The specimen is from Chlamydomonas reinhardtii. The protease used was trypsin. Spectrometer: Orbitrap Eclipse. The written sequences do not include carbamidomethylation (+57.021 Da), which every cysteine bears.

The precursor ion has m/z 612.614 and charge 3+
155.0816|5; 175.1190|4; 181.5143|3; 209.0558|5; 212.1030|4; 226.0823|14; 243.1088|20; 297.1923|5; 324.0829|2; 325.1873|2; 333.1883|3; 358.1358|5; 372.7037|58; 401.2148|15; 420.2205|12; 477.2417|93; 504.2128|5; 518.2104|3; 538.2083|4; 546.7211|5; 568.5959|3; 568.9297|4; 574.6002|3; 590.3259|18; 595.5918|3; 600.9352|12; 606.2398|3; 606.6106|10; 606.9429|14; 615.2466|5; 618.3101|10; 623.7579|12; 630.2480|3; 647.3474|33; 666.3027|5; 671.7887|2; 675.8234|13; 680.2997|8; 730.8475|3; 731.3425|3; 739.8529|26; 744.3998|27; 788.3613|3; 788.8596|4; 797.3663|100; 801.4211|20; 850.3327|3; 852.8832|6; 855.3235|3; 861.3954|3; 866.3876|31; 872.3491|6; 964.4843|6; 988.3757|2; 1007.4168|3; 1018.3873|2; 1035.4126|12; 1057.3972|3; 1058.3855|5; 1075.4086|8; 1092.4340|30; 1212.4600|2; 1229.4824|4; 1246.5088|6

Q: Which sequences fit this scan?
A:
1) NQDQDRDYGPGIGSSAR (confidence 0.99)

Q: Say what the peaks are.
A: {"155.0816": "internal-GP", "175.1190": "y1", "212.1030": "internal-GPG", "226.0823": "b2-NH3", "243.1088": "b2", "325.1873": "internal-GPGI", "333.1883": "y3", "358.1358": "b3", "372.7037": "y8(2+)", "401.2148": "y9(2+)", "420.2205": "y4", "477.2417": "y5", "518.2104": "b8(2+)", "538.2083": "b9-NH3(2+)", "546.7211": "b9(2+)", "574.6002": "y16(3+)", "590.3259": "y6", "606.6106": "p-H2O(3+)", "606.9429": "p-NH3(3+)", "615.2466": "b11-NH3(2+)", "618.3101": "y12(2+)", "623.7579": "b11(2+)", "647.3474": "y7", "671.7887": "b12-NH3(2+)", "675.8234": "y13(2+)", "680.2997": "b12(2+)", "730.8475": "y14-H2O(2+)", "731.3425": "y14-NH3(2+)", "739.8529": "y14(2+)", "744.3998": "y8", "788.3613": "y15-H2O(2+)", "788.8596": "y15-NH3(2+)", "797.3663": "y15(2+)", "801.4211": "y9", "852.8832": "y16-NH3(2+)", "855.3235": "b7-NH3", "861.3954": "y16(2+)", "872.3491": "b7", "964.4843": "y10", "1007.4168": "a8", "1018.3873": "b8-NH3", "1035.4126": "b8", "1075.4086": "b9-NH3", "1092.4340": "b9", "1229.4824": "b11-NH3", "1246.5088": "b11"}